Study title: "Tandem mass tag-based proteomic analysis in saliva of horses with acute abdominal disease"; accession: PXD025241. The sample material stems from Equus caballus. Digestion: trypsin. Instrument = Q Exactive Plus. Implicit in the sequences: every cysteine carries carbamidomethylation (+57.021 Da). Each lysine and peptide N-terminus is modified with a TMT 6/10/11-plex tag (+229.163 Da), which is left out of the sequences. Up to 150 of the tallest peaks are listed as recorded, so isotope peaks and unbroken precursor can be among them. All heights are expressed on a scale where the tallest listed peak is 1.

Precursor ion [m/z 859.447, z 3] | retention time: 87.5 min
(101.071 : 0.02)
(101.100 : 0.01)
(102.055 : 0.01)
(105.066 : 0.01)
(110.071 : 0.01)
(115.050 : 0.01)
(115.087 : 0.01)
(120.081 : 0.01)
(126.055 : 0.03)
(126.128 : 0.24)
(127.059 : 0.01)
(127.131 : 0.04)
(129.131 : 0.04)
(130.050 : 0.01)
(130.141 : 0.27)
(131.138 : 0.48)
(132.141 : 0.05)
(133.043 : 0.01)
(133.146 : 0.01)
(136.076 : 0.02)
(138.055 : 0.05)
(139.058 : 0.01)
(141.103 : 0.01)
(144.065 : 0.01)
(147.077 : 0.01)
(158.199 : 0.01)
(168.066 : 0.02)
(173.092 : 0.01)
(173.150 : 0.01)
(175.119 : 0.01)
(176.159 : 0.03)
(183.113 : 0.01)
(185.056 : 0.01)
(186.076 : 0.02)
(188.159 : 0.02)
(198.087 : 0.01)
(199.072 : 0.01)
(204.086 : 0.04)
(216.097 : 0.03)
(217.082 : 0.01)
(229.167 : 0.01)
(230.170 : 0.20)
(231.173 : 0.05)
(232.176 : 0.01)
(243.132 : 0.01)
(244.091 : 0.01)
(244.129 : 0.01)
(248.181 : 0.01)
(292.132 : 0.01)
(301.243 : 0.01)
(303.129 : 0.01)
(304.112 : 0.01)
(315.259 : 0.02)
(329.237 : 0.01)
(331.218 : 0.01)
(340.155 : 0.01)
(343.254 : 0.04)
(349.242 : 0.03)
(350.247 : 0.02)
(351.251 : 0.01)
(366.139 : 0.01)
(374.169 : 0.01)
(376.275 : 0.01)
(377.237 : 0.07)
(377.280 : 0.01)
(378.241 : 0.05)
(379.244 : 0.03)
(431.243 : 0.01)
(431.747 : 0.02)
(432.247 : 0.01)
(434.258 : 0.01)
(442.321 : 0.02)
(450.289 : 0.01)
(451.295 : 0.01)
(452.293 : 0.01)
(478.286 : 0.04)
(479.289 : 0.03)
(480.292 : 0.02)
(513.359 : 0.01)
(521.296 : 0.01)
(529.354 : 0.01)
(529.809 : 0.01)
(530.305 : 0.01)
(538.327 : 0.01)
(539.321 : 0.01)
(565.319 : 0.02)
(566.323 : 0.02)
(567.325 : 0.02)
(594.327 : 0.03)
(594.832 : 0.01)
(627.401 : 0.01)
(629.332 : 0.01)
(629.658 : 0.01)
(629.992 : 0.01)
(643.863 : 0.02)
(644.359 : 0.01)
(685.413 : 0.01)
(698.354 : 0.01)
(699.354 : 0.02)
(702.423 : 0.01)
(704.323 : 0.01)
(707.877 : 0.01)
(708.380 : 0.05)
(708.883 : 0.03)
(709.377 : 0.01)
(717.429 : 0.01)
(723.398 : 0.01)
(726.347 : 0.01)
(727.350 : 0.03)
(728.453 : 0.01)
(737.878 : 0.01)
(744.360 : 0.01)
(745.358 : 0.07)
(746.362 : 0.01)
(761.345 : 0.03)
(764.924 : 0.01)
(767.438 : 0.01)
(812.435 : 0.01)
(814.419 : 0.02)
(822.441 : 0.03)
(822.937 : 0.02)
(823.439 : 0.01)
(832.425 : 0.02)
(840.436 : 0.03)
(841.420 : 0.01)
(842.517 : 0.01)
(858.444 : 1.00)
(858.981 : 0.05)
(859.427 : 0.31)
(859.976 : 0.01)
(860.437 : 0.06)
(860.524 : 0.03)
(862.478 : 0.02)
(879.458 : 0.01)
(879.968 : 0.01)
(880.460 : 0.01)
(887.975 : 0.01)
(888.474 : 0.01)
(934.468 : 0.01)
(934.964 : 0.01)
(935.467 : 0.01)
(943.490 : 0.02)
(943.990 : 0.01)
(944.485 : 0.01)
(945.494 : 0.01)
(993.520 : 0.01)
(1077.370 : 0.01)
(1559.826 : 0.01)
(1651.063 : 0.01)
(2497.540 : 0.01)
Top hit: KCDPVEVELDNQVVTASQS
Estimated confidence: 99%
Could also be: n/a
Modified residues: only the fixed ones; Molecular formula: C103[13C]8H184N26[15N]2O39S; Calculated mass: 2575.3205 Da; Share of listed intensity explained: 39%; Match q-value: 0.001; Precursor neutral mass: 2575.319 Da; Cleavage: one end was not made by the enzyme
Peak annotations:
ion	m/z
tag reporter	131.138
tag reporter	130.141
tag reporter	126.128
whole tag	230.170
tag reporter iso1	132.141
b8^2+	708.380
whole tag iso1	231.173
tag reporter	127.131
tag reporter	129.131
b10^2+	822.441
b6^2+	594.327
b8^2+ iso1	708.883
y2-18	216.097
b7^2+	643.863
b3^2+	431.747
b12^2+	943.490
immonium Q	101.071
b10^2+ iso1	822.937
b3	862.478
b12^2+ iso1	943.990
b11^2+	879.458
b9^2+	764.924
b7^2+ iso1	644.359
b6^2+ iso1	594.832
immonium C(cam)	133.043
b5^2+	529.809
b3^2+ iso1	432.247
whole tag iso2	232.176
immonium E	102.055
b12^2+ iso2	944.485
y2-17	217.082
b5-17^2+	521.296
y3-18	303.129
b10^2+ iso2	823.439
y3-17	304.112
y4-18	374.169
tag reporter iso2	133.146